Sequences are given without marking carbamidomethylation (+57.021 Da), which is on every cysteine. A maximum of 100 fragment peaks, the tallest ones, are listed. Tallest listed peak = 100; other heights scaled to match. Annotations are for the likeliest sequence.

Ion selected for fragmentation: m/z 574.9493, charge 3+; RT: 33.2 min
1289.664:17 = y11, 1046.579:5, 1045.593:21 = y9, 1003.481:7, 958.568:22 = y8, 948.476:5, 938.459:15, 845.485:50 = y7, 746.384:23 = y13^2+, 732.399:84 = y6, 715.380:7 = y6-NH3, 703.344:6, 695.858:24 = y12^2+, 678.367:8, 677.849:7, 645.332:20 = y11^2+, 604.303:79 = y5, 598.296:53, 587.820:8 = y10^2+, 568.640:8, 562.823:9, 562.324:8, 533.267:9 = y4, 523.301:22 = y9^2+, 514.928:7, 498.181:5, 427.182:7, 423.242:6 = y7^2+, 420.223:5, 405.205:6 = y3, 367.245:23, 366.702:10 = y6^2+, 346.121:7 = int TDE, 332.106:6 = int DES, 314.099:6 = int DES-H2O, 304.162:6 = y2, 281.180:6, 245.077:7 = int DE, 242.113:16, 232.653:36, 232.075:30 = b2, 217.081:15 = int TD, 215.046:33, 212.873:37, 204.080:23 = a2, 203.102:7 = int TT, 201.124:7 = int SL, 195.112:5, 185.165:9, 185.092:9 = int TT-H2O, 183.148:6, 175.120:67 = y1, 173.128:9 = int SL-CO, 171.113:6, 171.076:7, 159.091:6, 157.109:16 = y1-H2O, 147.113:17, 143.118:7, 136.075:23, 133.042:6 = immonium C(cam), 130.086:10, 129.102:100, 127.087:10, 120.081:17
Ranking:
- ACTTDESLIKAQTER - almost certain, 99%
Chemical formula: C69H119N21O28S
Theoretical neutral mass: 1721.8254 Da
Intensity explained: 55%
Backbone bonds with an ion: 13 of 14
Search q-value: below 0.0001
Protein: Uncharacterized protein (DPMN_084086, A0A9D4BI99)
Position in protein: 52-66
Organism: Dreissena polymorpha
Observed mass: 1721.826 Da

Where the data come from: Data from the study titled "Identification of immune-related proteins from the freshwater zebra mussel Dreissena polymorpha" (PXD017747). Organism of origin: Dreissena polymorpha. Cleaved with trypsin. Which instrument? Q Exactive HF.